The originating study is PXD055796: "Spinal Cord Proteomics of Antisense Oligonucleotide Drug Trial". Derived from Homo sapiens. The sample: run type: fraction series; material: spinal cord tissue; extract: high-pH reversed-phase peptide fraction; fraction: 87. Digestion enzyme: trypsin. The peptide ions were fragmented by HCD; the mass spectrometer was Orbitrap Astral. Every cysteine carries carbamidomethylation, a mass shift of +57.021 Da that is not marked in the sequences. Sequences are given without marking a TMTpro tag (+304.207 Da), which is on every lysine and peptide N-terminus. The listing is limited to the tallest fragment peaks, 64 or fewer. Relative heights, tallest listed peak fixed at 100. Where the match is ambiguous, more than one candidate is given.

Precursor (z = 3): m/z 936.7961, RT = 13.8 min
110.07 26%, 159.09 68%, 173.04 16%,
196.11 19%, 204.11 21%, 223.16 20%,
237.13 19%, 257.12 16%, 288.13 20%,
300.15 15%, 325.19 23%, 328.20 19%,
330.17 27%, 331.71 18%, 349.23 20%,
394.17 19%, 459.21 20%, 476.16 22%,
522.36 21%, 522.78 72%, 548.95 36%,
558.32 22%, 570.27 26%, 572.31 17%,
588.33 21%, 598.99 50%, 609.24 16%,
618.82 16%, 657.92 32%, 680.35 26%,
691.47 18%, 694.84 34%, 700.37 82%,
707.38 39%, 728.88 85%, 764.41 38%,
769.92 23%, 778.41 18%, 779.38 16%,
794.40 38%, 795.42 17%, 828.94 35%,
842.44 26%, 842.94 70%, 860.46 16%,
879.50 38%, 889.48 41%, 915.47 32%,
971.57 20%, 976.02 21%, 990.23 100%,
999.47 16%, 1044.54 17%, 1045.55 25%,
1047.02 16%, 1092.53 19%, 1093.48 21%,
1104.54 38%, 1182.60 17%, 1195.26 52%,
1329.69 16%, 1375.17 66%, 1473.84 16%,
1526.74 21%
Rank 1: ECISIHVGQAGVQIGNACWELY (0.85) or something unlisted (0.15)
Mods: only the fixed ones
Theoretical neutral mass: 2807.3696 Da
Precursor mass error: -1.1 ppm
Bonds covered: 8 of 21
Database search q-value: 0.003
Peak identities: 110.07 H immonium, 159.09 W immonium, 257.12 int. GQA, 476.16 int. CWE, 522.78 b6(2+), 572.31 b7(2+), 700.37 b10(2+), 707.38 b3, 728.88 b11(2+), 778.41 b12(2+), 794.40 b4, 842.44 b13(2+), 889.48 b5-H2O, 976.02 b16-NH3(2+), 999.47 y18-NH3(2+), 1044.54 b6